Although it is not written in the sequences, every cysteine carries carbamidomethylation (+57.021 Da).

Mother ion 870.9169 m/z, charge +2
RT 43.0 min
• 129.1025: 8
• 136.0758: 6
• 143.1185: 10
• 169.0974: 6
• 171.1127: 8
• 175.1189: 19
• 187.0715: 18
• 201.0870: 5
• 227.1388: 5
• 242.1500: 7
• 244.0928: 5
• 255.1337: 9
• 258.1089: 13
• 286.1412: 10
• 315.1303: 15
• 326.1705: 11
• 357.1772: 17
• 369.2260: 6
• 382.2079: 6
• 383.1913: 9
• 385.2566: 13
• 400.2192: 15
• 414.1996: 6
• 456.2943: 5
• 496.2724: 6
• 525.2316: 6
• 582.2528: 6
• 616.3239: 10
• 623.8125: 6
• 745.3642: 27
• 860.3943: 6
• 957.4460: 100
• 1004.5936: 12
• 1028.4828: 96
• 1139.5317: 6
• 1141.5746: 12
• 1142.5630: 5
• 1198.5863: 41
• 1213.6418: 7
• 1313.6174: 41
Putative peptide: GEAGIDGIAPDECAPLR (99%)
PTMs: only the fixed ones
Precursor error: +2.5 ppm
Explained intensity: 79%
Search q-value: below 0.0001
Order taken from the database: G1-E2, P15-L16
Fragment annotation: y(8) = 957.4460; y(9) = 1028.4828; y(11) = 1198.5863; y(12) = 1313.6174; y(6) = 745.3642; y(1) = 175.1189; b(2) = 187.0715; int. AGID = 357.1772; b(4) = 315.1303; y(3) = 385.2566; b(3) = 258.1089; y(10) = 1141.5746; int. GI-CO = 143.1185; y(5) = 616.3239; int. GID = 286.1412; int. GI = 171.1127; int. AGI = 242.1500; y(7) = 860.3943; int. AP = 169.0974; b(7)-H2O = 582.2528; b(6)-H2O = 525.2316; int. EA = 201.0870; y(4) = 456.2943

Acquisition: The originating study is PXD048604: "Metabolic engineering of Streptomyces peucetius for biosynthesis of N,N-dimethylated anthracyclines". The sample comes from Streptomyces peucetius subsp. caesius. Proteins were proteolysed with trypsin. Spectra were acquired by HCD fragmentation; the instrument was Q Exactive HF.